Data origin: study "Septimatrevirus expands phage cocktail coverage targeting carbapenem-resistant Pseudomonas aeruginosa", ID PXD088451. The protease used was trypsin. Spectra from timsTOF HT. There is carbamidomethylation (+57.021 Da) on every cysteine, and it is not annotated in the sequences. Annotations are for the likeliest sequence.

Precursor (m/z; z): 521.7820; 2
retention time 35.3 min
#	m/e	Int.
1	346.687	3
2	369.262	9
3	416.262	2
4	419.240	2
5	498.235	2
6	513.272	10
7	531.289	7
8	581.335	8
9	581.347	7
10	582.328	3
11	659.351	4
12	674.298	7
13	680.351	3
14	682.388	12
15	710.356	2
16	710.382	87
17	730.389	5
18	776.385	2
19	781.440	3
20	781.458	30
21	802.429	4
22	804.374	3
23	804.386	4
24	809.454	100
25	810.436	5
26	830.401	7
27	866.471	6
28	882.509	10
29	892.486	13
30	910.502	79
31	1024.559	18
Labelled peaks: 674.30 is y6; 830.40 is y7 +R; 369.26 is b3 +VIR; 581.34 is b5 +PD; 710.38 is b6 +E; 809.45 is b7 +V; 910.50 is b8 +T; 346.69 is b6-H2O^2+; 892.49 is b8-H2O; 682.39 is a6; 781.46 is a7; 882.51 is a8; 513.27 is prec-NH3^2+; 498.24 is int RPDE
Candidates:
* VIRPDEVTN - 99%
Precursor error: +3.8 ppm; Measured neutral mass: 1041.549 Da